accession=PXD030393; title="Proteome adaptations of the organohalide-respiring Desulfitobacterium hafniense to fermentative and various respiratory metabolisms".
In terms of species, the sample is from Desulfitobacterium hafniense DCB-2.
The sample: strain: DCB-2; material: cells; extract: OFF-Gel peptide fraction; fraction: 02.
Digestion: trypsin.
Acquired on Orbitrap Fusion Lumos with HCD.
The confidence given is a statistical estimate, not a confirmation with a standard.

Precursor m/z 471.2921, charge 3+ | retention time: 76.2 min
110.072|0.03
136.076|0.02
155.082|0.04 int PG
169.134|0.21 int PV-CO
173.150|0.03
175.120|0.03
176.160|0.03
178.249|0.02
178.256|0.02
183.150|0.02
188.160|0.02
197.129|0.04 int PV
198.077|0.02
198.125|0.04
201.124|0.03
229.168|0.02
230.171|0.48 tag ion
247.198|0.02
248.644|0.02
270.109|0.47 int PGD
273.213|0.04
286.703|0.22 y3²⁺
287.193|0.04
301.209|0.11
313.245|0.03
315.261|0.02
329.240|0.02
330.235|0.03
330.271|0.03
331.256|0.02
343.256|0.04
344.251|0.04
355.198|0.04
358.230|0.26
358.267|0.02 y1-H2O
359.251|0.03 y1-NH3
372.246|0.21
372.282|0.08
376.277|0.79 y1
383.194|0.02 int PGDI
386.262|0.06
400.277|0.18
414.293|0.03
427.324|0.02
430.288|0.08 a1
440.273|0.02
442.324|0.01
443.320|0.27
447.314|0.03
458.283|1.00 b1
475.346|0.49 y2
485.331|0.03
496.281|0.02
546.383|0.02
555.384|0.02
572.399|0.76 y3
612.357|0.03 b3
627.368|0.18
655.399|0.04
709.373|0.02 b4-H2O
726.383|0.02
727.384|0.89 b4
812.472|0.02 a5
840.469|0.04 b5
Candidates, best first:
#1 (tmt)-K(succ)PGDIPVK(tmt) - 90%
Modified residues: a TMT 6/10/11-plex tag on the N-terminus, succinylation on K1 and a TMT 6/10/11-plex tag on K8; Molecular formula: C59[13C]8H112N12[15N]2O18; Error: +4.0 ppm; Intensity explained: 71%; Bond coverage: 6 of 7; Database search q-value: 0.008; Protein match: ABC transporter substrate-binding protein (Dhaf_4553, B8FWQ6); Residues: 287-294; Organism: Desulfitobacterium hafniense; Precursor neutral mass: 1410.854 Da